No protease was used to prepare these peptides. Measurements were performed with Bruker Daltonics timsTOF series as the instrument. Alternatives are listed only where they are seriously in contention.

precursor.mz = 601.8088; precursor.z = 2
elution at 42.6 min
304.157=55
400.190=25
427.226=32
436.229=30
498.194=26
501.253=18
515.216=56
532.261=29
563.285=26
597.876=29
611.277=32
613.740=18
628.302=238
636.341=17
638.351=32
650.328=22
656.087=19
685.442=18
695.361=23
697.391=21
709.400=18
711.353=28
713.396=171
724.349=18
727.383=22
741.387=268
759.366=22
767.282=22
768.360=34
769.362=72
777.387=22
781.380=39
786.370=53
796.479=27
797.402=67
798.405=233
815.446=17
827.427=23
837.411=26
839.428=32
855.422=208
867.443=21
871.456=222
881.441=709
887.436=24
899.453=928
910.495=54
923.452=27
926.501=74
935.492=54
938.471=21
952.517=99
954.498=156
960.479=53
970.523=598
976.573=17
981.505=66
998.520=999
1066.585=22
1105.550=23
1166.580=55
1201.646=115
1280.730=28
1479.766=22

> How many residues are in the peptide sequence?
It has 10 residues.

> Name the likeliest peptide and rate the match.
NERDLLGTVW, probability 99%

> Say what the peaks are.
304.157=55 unassigned
400.190=25 b3
427.226=32 unassigned
436.229=30 unassigned
498.194=26 b4-NH3
501.253=18 unassigned
515.216=56 b4
532.261=29 unassigned
563.285=26 unassigned
597.876=29 unassigned
611.277=32 b5-NH3
613.740=18 unassigned
628.302=238 b5
636.341=17 unassigned
638.351=32 unassigned
650.328=22 unassigned
656.087=19 unassigned
685.442=18 unassigned
695.361=23 unassigned
697.391=21 unassigned
709.400=18 unassigned
711.353=28 unassigned
713.396=171 a6
724.349=18 b6-NH3
727.383=22 unassigned
741.387=268 b6
759.366=22 unassigned
767.282=22 unassigned
768.360=34 unassigned
769.362=72 unassigned
777.387=22 unassigned
781.380=39 b7-NH3
786.370=53 unassigned
796.479=27 unassigned
797.402=67 unassigned
798.405=233 b7
815.446=17 unassigned
827.427=23 unassigned
837.411=26 unassigned
839.428=32 unassigned
855.422=208 unassigned
867.443=21 unassigned
871.456=222 a8
881.441=709 b8-H2O
887.436=24 unassigned
899.453=928 b8
910.495=54 unassigned
923.452=27 unassigned
926.501=74 unassigned
935.492=54 unassigned
938.471=21 unassigned
952.517=99 unassigned
954.498=156 unassigned
960.479=53 unassigned
970.523=598 a9
976.573=17 unassigned
981.505=66 b9-NH3
998.520=999 b9
1066.585=22 unassigned
1105.550=23 unassigned
1166.580=55 unassigned
1201.646=115 unassigned
1280.730=28 unassigned
1479.766=22 unassigned

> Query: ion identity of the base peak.
The peak at m/z 998.520 is assigned to b9, which represents the first 9 residues (NERDLLGTV), charge 1+.

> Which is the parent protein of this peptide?
Ethylmalonyl-CoA decarboxylase (ECHDC1, Q9NTX5), residues 281 to 290.